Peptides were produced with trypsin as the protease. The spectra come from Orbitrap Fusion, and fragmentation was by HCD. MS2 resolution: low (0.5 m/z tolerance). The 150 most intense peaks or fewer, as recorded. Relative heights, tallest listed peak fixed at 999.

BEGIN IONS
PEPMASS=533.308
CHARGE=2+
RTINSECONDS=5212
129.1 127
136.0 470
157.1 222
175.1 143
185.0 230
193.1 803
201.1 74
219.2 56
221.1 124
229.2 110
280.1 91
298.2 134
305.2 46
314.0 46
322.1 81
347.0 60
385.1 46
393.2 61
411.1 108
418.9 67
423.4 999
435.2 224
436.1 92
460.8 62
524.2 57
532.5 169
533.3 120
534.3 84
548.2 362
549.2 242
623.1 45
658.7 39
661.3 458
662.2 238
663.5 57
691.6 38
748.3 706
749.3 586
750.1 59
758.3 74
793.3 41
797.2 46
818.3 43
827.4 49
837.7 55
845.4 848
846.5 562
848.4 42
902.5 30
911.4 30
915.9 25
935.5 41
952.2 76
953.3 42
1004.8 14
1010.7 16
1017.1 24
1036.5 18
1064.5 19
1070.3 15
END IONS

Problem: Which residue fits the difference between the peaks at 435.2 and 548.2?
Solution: The residue mass of leucine or isoleucine (L/I) is 113.1, which matches the gap of 113.0.

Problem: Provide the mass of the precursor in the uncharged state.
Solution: (m/z − 1.00728) × 2 = 1064.601 Da.

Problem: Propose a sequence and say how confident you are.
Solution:
#1 GYPSLLLFR: 99%

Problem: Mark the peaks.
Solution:
175.1,y1
322.1,y2
435.2,y3
548.2,y4
661.3,y5
748.3,y6
845.4,y7
423.4,y7^2
221.1,b2
157.1,y1-18
827.4,y7-18
193.1,a2
524.2,prec-18^2
136.0,immonium Y
436.1,y3 13C
662.2,y5 13C
846.5,y7 13C